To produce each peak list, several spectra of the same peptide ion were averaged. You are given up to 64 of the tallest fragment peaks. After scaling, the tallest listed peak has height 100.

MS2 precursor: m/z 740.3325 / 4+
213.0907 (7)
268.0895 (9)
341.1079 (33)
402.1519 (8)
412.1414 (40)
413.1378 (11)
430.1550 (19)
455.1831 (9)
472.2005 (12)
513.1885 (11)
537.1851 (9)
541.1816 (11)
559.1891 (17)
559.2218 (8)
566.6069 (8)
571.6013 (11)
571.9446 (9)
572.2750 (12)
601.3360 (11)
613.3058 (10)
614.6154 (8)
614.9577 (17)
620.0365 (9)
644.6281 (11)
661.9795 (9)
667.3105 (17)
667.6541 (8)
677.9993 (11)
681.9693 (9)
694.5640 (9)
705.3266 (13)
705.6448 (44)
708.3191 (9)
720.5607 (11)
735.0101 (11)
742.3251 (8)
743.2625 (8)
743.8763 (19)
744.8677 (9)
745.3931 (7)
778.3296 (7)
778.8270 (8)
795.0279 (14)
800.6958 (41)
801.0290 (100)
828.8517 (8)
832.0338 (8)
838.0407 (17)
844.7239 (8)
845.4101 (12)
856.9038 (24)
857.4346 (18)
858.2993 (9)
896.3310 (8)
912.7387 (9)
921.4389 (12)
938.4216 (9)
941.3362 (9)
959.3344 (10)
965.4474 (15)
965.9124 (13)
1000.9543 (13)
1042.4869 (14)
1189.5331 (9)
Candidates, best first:
* EGN(deam)GAEPDSTASEPEGIKDVEDEPSNKR (confidence 90%)
Mods: deamidation on N3; Elemental formula: C119H188N34O54; Stretches of unproven order: E1-A5, P7-S9, A11-S12, P14-E15, G16-E21, D22-E23, P24-R28
Assignments:
341.1079	b4-H2O
402.1519	a5
412.1414	b5-H2O
413.1378	b5-NH3
430.1550	b5
472.2005	internal PDSTA
541.1816	b6-H2O
559.1891	b6
559.2218	internal PDSTAS
571.6013	y15+++
571.9446	y15+++ isotope
572.2750	y15+++ 2nd isotope
601.3360	y5
614.6154	y16+++
614.9577	y16+++ isotope
667.3105	y18+++
667.6541	y18+++ isotope
743.8763	y13++
800.6958	y22+++
801.0290	y22+++ isotope
845.4101	y7
856.9038	y15++
858.2993	b9
921.4389	y16++
941.3362	b10-H2O
959.3344	b10
1042.4869	y19-NH3++

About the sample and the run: The biological material was derived from Zea mays. MS2 fragmentation method: CID.